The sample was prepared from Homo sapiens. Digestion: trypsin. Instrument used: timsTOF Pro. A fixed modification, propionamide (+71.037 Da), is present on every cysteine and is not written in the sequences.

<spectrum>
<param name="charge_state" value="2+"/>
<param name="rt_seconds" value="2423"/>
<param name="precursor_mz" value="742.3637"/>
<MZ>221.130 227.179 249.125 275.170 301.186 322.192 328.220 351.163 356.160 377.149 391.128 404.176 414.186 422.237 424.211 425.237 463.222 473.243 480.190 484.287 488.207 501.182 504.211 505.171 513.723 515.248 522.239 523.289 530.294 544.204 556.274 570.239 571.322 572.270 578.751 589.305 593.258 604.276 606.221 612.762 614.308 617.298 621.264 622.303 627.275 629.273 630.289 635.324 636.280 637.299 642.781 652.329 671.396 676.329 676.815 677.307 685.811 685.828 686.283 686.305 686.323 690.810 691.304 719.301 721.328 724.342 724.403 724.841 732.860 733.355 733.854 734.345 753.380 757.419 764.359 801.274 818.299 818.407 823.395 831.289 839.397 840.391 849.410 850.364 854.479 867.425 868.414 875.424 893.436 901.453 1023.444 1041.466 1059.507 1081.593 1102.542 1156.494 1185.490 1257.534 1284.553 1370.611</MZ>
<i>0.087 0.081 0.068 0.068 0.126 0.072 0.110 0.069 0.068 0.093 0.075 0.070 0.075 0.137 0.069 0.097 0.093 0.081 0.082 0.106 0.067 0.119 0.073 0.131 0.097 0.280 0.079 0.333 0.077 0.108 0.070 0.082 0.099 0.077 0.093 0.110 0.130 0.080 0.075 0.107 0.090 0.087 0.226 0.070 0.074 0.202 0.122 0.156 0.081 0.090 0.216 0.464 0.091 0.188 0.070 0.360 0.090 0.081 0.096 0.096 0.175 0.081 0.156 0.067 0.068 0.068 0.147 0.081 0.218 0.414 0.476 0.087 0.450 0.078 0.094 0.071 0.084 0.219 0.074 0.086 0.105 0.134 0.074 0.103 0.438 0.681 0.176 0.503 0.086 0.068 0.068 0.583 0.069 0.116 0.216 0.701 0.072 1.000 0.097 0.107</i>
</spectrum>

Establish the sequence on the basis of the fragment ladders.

The uncharged mass of the precursor at m/z 742.3637 (2+) is 1482.713 Da.

y series from the C-terminal end, starting value H2O + H+ (19.018):
y2 275.170: +256.152 = possibly K + Q (order not shown)
y3 422.237: +147.067 = F
y4 523.289: +101.052 = T
y5 652.329: +129.040 = E
y6 753.380: +101.051 = T
y7 867.425: +114.045 = N
y8 1041.466: +174.041 = C(+71.04)
y9 1156.494: +115.028 = D
y10 1257.534: +101.040 = T
y11 1370.611: +113.077 = L/I
MH+ exceeds the last y ion by 113.11, corresponding to L/I

Reading the b ions from the N-terminus, with a proton (1.007) as the start:
b2 227.179: +226.172 = perhaps L/I + L/I
b3 328.220: +101.041 = T
b5 617.298: +289.078 = possibly C(+71.04) + D (order not shown)

These steps get as far as LLTDCNTETF<gap 256.152>, leaving the gaps open. Read L as L or I.

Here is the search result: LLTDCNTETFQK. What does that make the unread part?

256.152 = QK (calculated 256.154)
Its calculated mass is 1482.702 Da, and the precursor gives 1482.713.

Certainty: confident
Fragment assignments: b2 (227.179) | y2 (275.170) | b3 (328.220) | internal TDC (391.128) | y3 (422.237) | b4-H2O (425.237) | internal LTDC (504.211) | internal TDCN (505.171) | y4 (523.289) | y9-NH3^2 (570.239) | y9^2 (578.751) | a5 (589.305) | b5 (617.298) | y10^2 (629.273) | y5 (652.329) | y11-H2O^2 (676.815) | y11-NH3^2 (677.307) | y11^2 (685.811) | prec-H2O^2 (733.355) | prec-NH3^2 (733.854) | y6 (753.380) | y7-H2O (849.410) | y7 (867.425) | y8-H2O (1023.444) | y8 (1041.466) | y9 (1156.494) | y10 (1257.534) | y11 (1370.611)